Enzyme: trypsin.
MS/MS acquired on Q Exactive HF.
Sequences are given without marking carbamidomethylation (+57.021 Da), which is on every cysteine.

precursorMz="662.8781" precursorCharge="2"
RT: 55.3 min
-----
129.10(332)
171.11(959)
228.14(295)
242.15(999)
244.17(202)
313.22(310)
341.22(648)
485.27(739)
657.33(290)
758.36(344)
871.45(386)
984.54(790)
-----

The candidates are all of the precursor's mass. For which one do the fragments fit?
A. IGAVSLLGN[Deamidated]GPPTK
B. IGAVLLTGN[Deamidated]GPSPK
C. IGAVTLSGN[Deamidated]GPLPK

Option B. Matched b and y ions: 4 for A, 9 for B and 6 for C.

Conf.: almost certain, 98%
Peak identities: y2 at 244.17 | y5 at 485.27 | y7 at 657.33 | y8 at 758.36 | y9 at 871.45 | y10 at 984.54 | b2 at 171.11 | b3 at 242.15 | b4 at 341.22 | y1-H2O at 129.10 | a4 at 313.22 | int(GAV) at 228.14